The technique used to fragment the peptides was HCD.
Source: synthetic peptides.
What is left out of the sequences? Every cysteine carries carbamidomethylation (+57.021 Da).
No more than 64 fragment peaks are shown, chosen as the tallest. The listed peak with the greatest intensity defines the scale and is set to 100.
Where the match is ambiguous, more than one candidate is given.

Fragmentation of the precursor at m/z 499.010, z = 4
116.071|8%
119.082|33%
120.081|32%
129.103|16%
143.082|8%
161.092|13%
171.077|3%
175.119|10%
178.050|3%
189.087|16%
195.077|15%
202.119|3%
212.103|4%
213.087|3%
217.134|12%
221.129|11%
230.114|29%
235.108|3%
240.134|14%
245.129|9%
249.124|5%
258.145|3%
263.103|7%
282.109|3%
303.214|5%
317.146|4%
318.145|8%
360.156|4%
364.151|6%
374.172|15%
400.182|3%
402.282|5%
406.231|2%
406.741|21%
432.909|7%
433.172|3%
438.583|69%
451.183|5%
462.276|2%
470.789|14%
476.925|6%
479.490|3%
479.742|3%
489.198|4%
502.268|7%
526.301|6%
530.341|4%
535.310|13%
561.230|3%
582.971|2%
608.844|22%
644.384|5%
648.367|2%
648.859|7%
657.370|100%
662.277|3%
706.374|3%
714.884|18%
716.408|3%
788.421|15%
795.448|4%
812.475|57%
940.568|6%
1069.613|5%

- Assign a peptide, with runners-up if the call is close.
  {"TQSTFDPFEKPANQVKR": "secure, 99%"}

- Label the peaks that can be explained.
  120.081 immonium F | 161.092 ST-CO internal | 171.077 ST-H2O internal | 175.119 y1 | 189.087 ST internal | 202.119 a2 | 212.103 b2-H2O | 213.087 b2-NH3 | 217.134 PF-CO internal | 221.129 TF-CO internal | 230.114 b2 | 235.108 FD-CO internal | 240.134 EK-H2O internal | 245.129 PF internal | 249.124 TF internal | 258.145 EK internal | 263.103 FD internal | 303.214 y2 | 317.146 b3 | 360.156 FDP internal | 364.151 TFD internal | 374.172 PFE internal | 400.182 b4-H2O | 402.282 y3 | 406.231 y10³⁺ | 406.741 y7²⁺ | 438.583 y11³⁺ | 451.183 STFD internal | 462.276 y8-NH3²⁺ | 470.789 y8²⁺ | 476.925 y12³⁺ | 489.198 DPFE internal | 502.268 PFEK internal | 526.301 y9-H2O²⁺ | 530.341 y4 | 535.310 y9²⁺ | 608.844 y10²⁺ | 644.384 y5 | 648.367 y11-H2O²⁺ | 648.859 y11-NH3²⁺ | 657.370 y11²⁺ | 662.277 b6-H2O | 706.374 y12-NH3²⁺ | 714.884 y12²⁺ | 788.421 y13²⁺ | 795.448 y7-NH3 | 812.475 y7 | 940.568 y8 | 1069.613 y9

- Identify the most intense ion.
  The peak at m/z 657.370 belongs to y11²⁺, i.e. the last 11 residues (PFEKPANQVKR), charge 2+.

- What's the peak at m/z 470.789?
  Peak at m/z 470.789, assigned y8²⁺: the last 8 residues (KPANQVKR), charge 2+.